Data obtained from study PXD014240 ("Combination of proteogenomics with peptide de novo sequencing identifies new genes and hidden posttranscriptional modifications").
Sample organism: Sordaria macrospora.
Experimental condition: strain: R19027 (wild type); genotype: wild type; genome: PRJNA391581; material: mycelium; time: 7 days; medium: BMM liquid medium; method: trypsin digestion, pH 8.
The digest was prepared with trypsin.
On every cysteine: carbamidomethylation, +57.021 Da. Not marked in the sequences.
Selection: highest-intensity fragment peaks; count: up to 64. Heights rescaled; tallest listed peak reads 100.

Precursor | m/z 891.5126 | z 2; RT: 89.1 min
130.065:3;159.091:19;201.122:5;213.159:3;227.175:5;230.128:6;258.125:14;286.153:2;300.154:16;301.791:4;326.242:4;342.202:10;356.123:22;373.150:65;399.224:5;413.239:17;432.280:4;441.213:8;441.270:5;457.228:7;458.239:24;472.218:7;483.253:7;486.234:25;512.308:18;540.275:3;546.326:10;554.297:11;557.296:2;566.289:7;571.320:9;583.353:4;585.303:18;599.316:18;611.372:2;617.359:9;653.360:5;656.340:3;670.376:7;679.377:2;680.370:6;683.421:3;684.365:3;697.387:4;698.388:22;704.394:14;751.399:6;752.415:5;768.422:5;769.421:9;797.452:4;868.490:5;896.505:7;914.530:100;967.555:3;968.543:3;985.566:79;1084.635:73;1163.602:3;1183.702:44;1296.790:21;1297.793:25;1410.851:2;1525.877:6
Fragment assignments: 432.280 y4, 546.326 y5 +N, 617.359 y6 +A, 704.394 y7 +S, 914.530 y9 +PL, 985.566 y10 +A, 1084.635 y11 +V, 1183.702 y12 +V, 1296.790 y13 +L, 258.125 b2 +WA, 373.150 b3 +D, 486.234 b4 +I, 599.316 b5 +L, 698.388 b6 +V, 797.452 b7 +V, 868.490 b8 +A, 201.122 y2-NH3, 967.555 y10-H2O, 968.543 y10-NH3, 583.353 y12-H2O++, 680.370 b6-H2O, 230.128 a2, 458.239 a4, 571.320 a5, 213.159 int LV, 227.175 int IL, 300.154 int ADI, 326.242 int ILV, 342.202 int DIL, 413.239 int ADIL, 441.270 int DILV, 483.253 int PLSAN, 159.091 imm(W), 1297.793 y13 isotope
Candidate: WADILVVAPLSANTLAK
Assignment confidence: confident
Chemical formula: C83H136N20O23 | Error: +1.1 ppm | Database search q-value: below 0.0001 | From protein: Flavoprotein domain-containing protein (SMACR_07817, A0A8S8ZSH6) | Location: 125-141 | Taxon: Sordaria macrospora | Residues whose order the peaks leave open: W1-A2, P9-L10, T14-K17